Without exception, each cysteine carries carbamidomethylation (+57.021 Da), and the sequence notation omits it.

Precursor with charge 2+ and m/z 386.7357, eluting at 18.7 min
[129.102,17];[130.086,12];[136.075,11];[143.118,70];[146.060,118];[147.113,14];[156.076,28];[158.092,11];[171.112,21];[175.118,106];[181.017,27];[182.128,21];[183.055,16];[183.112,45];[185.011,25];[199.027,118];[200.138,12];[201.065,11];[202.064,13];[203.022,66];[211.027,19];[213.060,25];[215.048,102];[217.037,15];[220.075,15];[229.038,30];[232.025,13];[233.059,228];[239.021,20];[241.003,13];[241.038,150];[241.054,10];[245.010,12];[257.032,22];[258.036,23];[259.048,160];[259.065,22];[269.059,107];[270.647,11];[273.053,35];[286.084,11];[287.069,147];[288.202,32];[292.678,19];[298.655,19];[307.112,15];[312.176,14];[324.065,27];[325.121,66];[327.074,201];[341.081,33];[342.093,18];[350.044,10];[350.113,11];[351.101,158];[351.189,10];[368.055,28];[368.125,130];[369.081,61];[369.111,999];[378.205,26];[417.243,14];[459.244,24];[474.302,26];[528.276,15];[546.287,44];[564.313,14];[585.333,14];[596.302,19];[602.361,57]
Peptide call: AVQTVVR, unlikely, 30%
Precursor neutral mass: 771.457 Da
Ions assigned: 143.118: a2+; 158.092: y1-NH3+; 171.112: b2+; 175.118: y1+; 292.678: y5-H2O++; 474.302: y4+; 585.333: y5-NH3+; 602.361: y5+

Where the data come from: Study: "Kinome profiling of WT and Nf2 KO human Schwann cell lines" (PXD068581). The specimen is from Homo sapiens. Cell lysates (1 mg protein) enriched on multiplexed kinase inhibitor beads (MIB), eluted, reduced, alkylated, trypsin digested, desalted; nanoLC C18 120-min gradient, Orbitrap data-dependent HCD MS/MS. Conditions of this sample: strain: hTERT ipn02.3 2lambda Schwann cell line; material: cultured Schwann cells; genotype: NF2 knockout; clone: NF2 knockout clone 3; medium: DMEM with 10% fetal bovine serum; extract: multiplexed kinase inhibitor bead (MIB) enrichment. The proteins underwent trypsin digestion. Mass spectrometer Q Exactive HF, fragmentation HCD.